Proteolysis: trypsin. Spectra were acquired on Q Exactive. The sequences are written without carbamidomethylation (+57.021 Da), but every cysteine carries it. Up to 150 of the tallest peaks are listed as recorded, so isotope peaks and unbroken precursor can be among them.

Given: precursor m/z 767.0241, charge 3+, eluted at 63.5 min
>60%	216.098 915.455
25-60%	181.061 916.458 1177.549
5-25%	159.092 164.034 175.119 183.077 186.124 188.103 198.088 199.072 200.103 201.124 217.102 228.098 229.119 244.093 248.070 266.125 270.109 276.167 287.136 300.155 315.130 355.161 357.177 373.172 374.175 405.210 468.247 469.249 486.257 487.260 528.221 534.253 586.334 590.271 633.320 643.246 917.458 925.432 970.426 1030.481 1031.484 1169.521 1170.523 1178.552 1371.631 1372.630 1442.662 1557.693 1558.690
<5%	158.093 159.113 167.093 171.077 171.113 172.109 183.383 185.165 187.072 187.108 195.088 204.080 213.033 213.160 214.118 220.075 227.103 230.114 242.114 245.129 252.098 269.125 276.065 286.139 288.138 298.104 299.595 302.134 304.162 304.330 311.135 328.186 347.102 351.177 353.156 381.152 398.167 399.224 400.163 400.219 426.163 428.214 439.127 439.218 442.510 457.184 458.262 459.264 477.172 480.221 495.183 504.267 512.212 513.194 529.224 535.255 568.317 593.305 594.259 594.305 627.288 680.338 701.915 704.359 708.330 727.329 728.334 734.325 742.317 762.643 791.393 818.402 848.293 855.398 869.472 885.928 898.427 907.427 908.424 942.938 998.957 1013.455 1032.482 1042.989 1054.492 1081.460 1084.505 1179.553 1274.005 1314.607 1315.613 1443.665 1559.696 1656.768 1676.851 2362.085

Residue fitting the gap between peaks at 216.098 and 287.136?
Difference 71.038, in line with alanine (A) (residue mass 71.037).

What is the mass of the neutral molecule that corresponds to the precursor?
With 1.00728 as the proton mass, (m/z − 1.00728) × 3 = 2298.050 Da.

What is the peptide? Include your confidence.
  SQAQDLVDAGHFDPNAVEETR, firm, 99%

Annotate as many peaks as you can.
b2	216.098
y8	915.455
y8 iso1	916.458
y10	1177.549
b3	287.136
y9	1030.481
y2	276.167
internal AQD	315.130
b2-NH3	199.072
y1	175.119
internal QA	200.103
y4	534.253
y9 iso1	1031.484
y10 iso1	1178.552
y5	633.320
internal QD	244.093
internal DL	229.119
y12	1371.631
y14	1557.693
y14 iso1	1558.690
y3	405.210
a2	188.103
internal AVE	300.155
b3-NH3	270.109
y8 iso2	917.458
internal QDL	357.177
b2-H2O	198.088
y12 iso1	1372.630
internal AGH	266.125
internal DL-CO	201.124
y13	1442.662
b2 iso1	217.102
internal LVDA	399.224
internal HFD	400.163
internal DLV	328.186
y11	1314.607
y6	704.359
y11 iso1	1315.613
y10 iso2	1179.553
internal DAGH	381.152
y1-NH3	158.093
internal GHFD	457.184
internal GH	195.088
b3-H2O	269.125
internal AV	171.113
internal QA-CO	172.109
y14 iso2	1559.696
internal DA	187.072
internal AQDL	428.214
b5-NH3	513.194
internal GH-CO	167.093
y13 iso1	1443.665
internal LV-CO	185.165
y9 iso2	1032.482
b4-NH3	398.167
internal VDA	286.139
y8-NH3	898.427
y15	1656.768
b5-H2O	512.212
internal LV	213.160
y7	818.402
y9-NH3	1013.455
y17(2+)	942.938
y4 iso1	535.255
b3 iso1	288.138

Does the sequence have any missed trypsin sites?
Zero.

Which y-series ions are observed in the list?
y1, y2, y3, y4, y5, y6, y7, y8, y9, y10, y11, y12, y13, y14, y15 and y17.